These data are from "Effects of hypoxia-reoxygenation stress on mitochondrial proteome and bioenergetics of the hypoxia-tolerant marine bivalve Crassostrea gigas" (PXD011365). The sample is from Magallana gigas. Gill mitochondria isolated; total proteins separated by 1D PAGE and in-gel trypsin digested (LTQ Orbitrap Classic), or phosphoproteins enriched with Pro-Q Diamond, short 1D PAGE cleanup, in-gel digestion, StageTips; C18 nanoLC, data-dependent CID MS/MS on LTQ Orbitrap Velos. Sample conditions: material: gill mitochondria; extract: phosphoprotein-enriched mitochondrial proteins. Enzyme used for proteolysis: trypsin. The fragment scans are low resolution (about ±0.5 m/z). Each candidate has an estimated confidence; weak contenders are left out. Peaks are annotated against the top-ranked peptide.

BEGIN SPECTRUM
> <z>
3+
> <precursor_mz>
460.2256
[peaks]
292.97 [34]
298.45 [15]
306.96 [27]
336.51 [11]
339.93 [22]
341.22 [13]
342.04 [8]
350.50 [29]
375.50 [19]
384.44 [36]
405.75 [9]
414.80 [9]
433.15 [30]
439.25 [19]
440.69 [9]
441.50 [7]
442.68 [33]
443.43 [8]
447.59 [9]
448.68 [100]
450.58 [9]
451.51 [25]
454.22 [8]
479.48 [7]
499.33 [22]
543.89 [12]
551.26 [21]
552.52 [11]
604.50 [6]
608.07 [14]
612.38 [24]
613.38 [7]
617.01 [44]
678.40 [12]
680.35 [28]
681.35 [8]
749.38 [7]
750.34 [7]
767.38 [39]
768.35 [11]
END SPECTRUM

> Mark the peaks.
{"306.96": "b5(2+)", "350.50": "b6(2+)", "384.44": "y6(2+)", "405.75": "b7-H2O(2+)", "414.80": "b7(2+)", "440.69": "y7(2+)", "479.48": "b8-H2O(2+)", "499.33": "b4", "543.89": "b9-H2O(2+)", "551.26": "y4", "612.38": "b5", "613.38": "b5 13C", "617.01": "b10(2+)", "680.35": "y5", "681.35": "y5 13C", "749.38": "y6-H2O", "767.38": "y6", "768.35": "y6 13C"}

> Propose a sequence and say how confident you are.
VRDQLSEM(ox)EQK (near certain)

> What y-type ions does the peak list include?
y4, y5, y6 and y7.

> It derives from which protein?
LIM and SH3 domain protein Lasp (CGI_10024066, K1QNP7), residues 229 to 239; number of other genes with the same peptide: 2.